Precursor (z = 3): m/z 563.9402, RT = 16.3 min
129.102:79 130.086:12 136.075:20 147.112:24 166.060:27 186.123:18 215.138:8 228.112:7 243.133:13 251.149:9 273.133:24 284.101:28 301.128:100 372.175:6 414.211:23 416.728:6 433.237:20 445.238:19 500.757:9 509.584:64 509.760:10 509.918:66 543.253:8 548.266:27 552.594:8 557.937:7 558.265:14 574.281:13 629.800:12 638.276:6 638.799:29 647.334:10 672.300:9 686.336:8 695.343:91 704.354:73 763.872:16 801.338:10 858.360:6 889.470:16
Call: YHLEEEGKGVDASGAK
P(correct): 0.99
Other candidates: -
Elemental formula: C72H112N20O27 | Calculated mass: 1688.8006 Da | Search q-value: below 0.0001 | Source protein: Probable phosphoglycerate kinase (pgk-1, P91427) | Location: 123-138 | Measured neutral mass: 1688.799 Da | Residues whose order the peaks leave open: A12-A15
Peak annotations: 129.102 y1-H2O; 130.086 y1-NH3; 136.075 imm. Y; 147.112 y1; 186.123 int. GK; 215.138 int. LE-CO; 243.133 int. LE; 251.149 int. HL; 273.133 a2; 301.128 b2; 372.175 int. LEE; 414.211 b3; 416.728 y9(2+); 433.237 y5; 445.238 y10(2+); 500.757 y11-H2O(2+); 509.584 y15(3+); 509.760 y11(2+); 509.918 y15(3+) M+1; 543.253 b4; 548.266 y6; 557.937 precursor-H2O(3+); 558.265 precursor-NH3(3+); 574.281 y12(2+); 629.800 y13-H2O(2+); 638.799 y13(2+); 647.334 y7; 672.300 b5; 695.343 y14(2+); 704.354 y8; 763.872 y15(2+); 801.338 b6; 858.360 b7; 889.470 y10

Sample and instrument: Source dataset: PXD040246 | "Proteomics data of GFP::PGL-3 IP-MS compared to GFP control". Species: Caenorhabditis elegans. Sample details: material: embryos; treatment: heat stress (26 °C); extract: GFP-Trap immunoprecipitation. Proteolysis: trypsin. Which instrument and fragmentation? Orbitrap Exploris 480 and HCD.